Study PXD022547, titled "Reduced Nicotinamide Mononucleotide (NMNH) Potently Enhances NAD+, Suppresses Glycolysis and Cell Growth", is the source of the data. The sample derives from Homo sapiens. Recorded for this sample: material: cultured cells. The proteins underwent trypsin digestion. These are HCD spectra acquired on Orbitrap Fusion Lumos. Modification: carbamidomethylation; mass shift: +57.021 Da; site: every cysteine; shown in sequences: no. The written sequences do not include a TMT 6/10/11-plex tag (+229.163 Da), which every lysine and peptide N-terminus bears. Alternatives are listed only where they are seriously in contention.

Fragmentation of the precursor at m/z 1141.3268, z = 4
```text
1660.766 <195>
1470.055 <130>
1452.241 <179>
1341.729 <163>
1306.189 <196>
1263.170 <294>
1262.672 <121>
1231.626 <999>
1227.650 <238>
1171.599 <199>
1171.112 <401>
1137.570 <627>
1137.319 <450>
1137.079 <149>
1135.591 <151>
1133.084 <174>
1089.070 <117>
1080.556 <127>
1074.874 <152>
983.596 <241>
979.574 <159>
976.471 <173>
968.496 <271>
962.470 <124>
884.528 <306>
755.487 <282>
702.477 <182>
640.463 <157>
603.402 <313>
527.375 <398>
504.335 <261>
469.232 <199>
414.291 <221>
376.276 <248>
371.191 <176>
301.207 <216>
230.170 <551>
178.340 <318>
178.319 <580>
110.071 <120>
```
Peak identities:
mz,ion
376.276,y1+ +K
504.335,y2+ +Q
603.402,y3+ +V
702.477,y4+ +V
979.574,y6+ +NY
1341.729,y9+ +QYA
1089.070,y14++
1262.672,y17++ +ALY
1306.189,y18++ +S
301.207,b1+ +A
414.291,b2+ +L
527.375,b3+ +L
640.463,b4+ +I
755.487,b5+ +D
884.528,b6+ +E
983.596,b7+ +V
976.471,b15++
1080.556,y14-NH3++
1137.079,p-NH3++++
110.071,imm. H
230.170,tag ion
1263.170,y17++ isotope
Ranked matches:
1. ALLIDEVCCQNDGPHSALYTMMKDQYANYVVQK: 99%
Modified residues: only the fixed ones
Calculated monoisotopic mass: 4561.2722 Da
Matched intensity: 47%
Cleavages seen: 16 of 32
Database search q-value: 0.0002